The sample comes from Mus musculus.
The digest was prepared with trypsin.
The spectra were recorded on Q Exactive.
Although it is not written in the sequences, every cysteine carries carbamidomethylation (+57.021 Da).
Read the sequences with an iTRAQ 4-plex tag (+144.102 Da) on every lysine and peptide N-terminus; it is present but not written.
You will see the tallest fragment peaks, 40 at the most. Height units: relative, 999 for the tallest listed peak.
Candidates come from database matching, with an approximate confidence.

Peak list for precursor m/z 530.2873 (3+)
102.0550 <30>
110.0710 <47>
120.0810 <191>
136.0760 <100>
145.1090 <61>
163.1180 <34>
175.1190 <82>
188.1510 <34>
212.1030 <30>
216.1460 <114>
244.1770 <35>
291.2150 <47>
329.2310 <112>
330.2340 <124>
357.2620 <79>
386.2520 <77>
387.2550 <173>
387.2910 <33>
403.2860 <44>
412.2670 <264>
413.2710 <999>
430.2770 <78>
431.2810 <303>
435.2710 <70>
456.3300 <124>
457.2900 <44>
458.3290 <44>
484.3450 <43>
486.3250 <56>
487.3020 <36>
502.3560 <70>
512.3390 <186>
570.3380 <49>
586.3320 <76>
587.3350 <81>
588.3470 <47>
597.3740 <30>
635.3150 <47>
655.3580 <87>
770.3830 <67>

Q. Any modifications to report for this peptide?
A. No, there is none to report.

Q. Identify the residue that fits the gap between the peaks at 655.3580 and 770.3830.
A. Difference 115.0250, in line with aspartate (D) (residue mass 115.0269).

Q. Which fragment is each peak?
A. [(120.0810, "immonium F"), (456.3300, "b3"), (136.0760, "immonium Y"), (655.3580, "y5"), (175.1190, "y1"), (357.2620, "b2"), (435.2710, "y3"), (770.3830, "y6"), (145.1090, "intact tag"), (244.1770, "b1"), (102.0550, "immonium E")]

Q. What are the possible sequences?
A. {"VLVFSEDGYFLR": "99%"}

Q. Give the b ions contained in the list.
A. b1, b2 and b3.

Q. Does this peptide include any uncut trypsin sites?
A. The peptide contains none.

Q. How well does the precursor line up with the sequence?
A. Computed m/z 530.2879, giving -1.1 ppm error.

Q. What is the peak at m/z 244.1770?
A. The peak at m/z 244.1770 is assigned to b1, which represents the first residue (V), charge 1+.